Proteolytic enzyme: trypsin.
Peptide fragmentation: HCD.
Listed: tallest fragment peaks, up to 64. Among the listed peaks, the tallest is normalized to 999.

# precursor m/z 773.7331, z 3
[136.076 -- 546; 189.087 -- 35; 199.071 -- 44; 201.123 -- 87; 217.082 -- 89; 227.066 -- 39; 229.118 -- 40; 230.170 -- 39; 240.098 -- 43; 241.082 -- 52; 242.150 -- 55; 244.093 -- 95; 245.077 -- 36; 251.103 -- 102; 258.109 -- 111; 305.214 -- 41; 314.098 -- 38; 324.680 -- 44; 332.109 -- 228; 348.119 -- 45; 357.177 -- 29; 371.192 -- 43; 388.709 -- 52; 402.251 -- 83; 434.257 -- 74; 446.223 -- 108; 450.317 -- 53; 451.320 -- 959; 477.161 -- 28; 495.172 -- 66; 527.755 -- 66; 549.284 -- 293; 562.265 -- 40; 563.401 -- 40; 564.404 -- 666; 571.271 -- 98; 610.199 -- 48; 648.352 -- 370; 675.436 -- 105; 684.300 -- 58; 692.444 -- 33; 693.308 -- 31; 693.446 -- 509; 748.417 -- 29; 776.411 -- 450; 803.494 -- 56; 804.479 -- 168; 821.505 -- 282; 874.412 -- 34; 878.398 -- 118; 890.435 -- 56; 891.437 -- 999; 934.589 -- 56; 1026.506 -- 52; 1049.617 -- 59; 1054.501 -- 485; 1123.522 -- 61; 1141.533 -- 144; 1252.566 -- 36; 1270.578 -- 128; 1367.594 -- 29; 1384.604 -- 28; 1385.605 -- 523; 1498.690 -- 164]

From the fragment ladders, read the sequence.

Given a precursor m/z of 773.7331 and a charge of 3+, the neutral mass equals 2318.177 Da.

We read the y series from the C-terminus, starting from water plus a proton (19.018):
y1 451.320: +432.302 = K(+304.21)
y2 564.404: +113.084 = L/I
y3 693.446: +129.042 = E
y4 821.505: +128.059 = Q
y5 934.589: +113.084 = L/I
y6 1049.617: +115.028 = D
Mass difference, last y ion to MH+: 1269.57 = unidentified residues

Reading from the N-terminal end, the b series starts at a proton (1.007):
b1 434.257: +433.250 = E with the terminal +304.21
b2 549.284: +115.027 = D
b3 648.352: +99.068 = V
b4 776.411: +128.059 = Q
b5 891.437: +115.026 = D
b6 1054.501: +163.064 = Y
b7 1141.533: +87.032 = S
b8 1270.578: +129.045 = E
b9 1385.605: +115.027 = D
b10 1498.690: +113.085 = L/I

With a calculated mass of 2318.177 Da, [+304.2071]-EDVQDYSEDLQEIK[+304.2071] is the matched peptide. Telling L from I takes more than these masses.

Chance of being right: 0.99
Annotated peaks: imm(Y) at 136.076 | int(SE-CO) at 189.087 | int(SE-H2O) at 199.071 | int(DL-CO) at 201.123 | int(SE) at 217.082 | int(ED-H2O) at 227.066 | int(DL) at 229.118 | int(QE-H2O) at 240.098 | int(LQ) at 242.150 | int(QD) at 244.093 | int(ED) at 245.077 | int(YS) at 251.103 | int(QE) at 258.109 | tag ion at 305.214 | int(SED-H2O) at 314.098 | int(SED) at 332.109 | int(DLQ) at 357.177 | int(LQE) at 371.192 | y4-H2O++ at 402.251 | b1 at 434.257 | y1 at 451.320 | int(DYSE) at 495.172 | b2 at 549.284 | y2 at 564.404 | b3 at 648.352 | y3-H2O at 675.436 | y3 at 693.446 | a4 at 748.417 | b4 at 776.411 | y4-H2O at 803.494 | y4-NH3 at 804.479 | y4 at 821.505 | b5-NH3 at 874.412 | b5 at 891.437 | y5 at 934.589 | a6 at 1026.506 | y6 at 1049.617 | b6 at 1054.501 | b7-H2O at 1123.522 | b7 at 1141.533 | b8-H2O at 1252.566 | b8 at 1270.578 | b9-H2O at 1367.594 | b9 at 1385.605 | b10 at 1498.690